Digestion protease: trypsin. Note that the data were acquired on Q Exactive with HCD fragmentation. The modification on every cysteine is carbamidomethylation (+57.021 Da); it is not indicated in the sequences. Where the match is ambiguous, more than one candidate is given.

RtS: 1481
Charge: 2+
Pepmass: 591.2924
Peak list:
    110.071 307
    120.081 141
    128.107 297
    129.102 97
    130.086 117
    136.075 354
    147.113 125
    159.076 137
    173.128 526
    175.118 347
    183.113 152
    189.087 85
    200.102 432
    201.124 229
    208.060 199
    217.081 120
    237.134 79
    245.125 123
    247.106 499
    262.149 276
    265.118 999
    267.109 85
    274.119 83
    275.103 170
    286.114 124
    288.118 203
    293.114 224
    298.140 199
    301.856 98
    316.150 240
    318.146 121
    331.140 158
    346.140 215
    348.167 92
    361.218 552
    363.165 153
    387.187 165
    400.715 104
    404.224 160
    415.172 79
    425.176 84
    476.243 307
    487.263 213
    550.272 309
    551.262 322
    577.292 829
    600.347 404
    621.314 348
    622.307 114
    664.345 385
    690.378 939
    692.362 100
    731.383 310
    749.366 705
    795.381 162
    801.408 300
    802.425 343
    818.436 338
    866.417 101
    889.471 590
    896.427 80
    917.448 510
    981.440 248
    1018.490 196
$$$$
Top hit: VTDAMLM[Oxidation]AASR 0.90
Modifications: oxidation on M7; Error: +10.3 ppm; Share of listed intensity explained: 34%; Measured neutral mass: 1180.570 Da
Assignments: 173.128 (a2+); 175.118 (y1+); 183.113 (b2-H2O+); 201.124 (b2+); 245.125 (y2-NH3+); 262.149 (y2+); 288.118 (internal TDA); 298.140 (b3-H2O+); 316.150 (b3+); 387.187 (b4+); 404.224 (y4+); 487.263 (y5-CH4SO+); 551.262 (y5+); 600.347 (y6-CH4SO+); 664.345 (y6+); 731.383 (y7-CH4SO+); 795.381 (y7+); 802.425 (y8-CH4SO+); 866.417 (y8+); 917.448 (y9-CH4SO+); 981.440 (y9+); 1018.490 (y10-CH4SO+)
Apparently also in the isolation window: EYAQLTDVSR [z=2] - 293.114 (b2+); 361.218 (y3+); 476.243 (y4+); 577.292 (y5+); 690.378 (y6+); 818.436 (y7+); 889.471 (y8+)